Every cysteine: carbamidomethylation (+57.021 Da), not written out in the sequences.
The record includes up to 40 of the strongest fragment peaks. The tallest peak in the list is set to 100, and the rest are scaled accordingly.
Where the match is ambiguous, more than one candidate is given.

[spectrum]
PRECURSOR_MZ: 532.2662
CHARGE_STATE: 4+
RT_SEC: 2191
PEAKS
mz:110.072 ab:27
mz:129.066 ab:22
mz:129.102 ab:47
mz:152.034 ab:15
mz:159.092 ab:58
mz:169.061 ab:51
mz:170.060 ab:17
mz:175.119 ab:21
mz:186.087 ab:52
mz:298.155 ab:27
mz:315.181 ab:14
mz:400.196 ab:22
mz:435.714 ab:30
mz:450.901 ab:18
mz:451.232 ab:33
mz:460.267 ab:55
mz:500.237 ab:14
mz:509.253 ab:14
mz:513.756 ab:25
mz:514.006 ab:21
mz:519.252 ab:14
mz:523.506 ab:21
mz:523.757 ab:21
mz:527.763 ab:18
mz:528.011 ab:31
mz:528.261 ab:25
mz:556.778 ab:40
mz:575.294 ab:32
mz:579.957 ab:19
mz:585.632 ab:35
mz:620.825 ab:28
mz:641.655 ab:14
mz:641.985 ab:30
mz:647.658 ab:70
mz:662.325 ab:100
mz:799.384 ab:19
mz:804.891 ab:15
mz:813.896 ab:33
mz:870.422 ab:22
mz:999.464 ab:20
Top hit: GQWKEEQKLEAHSDWVR, probability 0.99
Modifications: none; Share of listed intensity explained: 73%; Bonds covered: 12 of 16; Source protein: Protein SEC13 homolog (SEC13, P55735); Species: Homo sapiens; Observed mass: 2125.036 Da; Residues the ladder does not order: G1-Q2, E5-Q7, W15-V16
Matched peaks:
175.119 y1
460.267 y3
575.294 y4
662.325 y5
799.384 y6
400.196 y6 2+
870.422 y7
435.714 y7 2+
999.464 y8
500.237 y8 2+
556.778 y9 2+
620.825 y10 2+
813.896 y13 2+
585.632 y14 3+
647.658 y15 3+
186.087 b2
804.891 y13-H2O 2+
169.061 b2-NH3
527.763 prec-H2O 4+
528.011 prec-NH3 4+
315.181 internal WK
451.232 internal LEAH
110.072 imm H
159.092 imm W
528.261 prec-NH3 4+ isotope

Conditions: Sampled organism(s): Homo sapiens. Precursors were fragmented using HCD.